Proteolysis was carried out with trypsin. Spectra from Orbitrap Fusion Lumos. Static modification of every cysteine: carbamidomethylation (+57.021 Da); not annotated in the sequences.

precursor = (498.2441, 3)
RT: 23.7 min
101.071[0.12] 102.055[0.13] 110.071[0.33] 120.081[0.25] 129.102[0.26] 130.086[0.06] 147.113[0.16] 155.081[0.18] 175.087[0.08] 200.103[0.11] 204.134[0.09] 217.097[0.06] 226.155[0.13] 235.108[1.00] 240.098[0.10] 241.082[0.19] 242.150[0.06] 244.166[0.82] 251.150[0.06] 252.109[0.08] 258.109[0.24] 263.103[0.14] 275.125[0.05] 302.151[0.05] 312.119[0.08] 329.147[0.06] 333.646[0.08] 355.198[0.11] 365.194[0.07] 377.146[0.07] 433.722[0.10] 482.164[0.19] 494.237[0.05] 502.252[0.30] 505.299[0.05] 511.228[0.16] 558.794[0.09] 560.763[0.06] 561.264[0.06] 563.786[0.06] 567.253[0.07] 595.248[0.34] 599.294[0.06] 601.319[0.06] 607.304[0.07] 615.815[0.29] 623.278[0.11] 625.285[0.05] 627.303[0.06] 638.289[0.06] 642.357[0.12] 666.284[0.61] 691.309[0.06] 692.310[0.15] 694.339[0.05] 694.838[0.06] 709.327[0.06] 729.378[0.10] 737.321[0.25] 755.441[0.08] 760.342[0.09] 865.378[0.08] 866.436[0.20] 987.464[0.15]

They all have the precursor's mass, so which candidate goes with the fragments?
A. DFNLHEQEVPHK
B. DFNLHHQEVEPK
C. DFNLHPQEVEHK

Best fit: B
Match counts for b and y ions: 8 for A, 15 for B and 8 for C.

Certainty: 0.99
Fragment assignments:
101.071	imm Q
102.055	imm E
110.071	imm H
120.081	imm F
129.102	y1-H2O
130.086	y1-NH3
147.113	y1
226.155	y2-H2O
235.108	a2
240.098	internal-QE-H2O
244.166	y2
251.150	internal-LH
258.109	internal-QE
263.103	b2
275.125	internal-HH
355.198	y3-H2O
365.194	y6++
377.146	b3
433.722	y7++
494.237	internal-HQEV
502.252	y8++
511.228	b8++
558.794	y9++
560.763	b9++
561.264	b9++ isotope
601.319	y5
607.304	y10-NH3++
615.815	y10++
625.285	b10++
729.378	y6
866.436	y7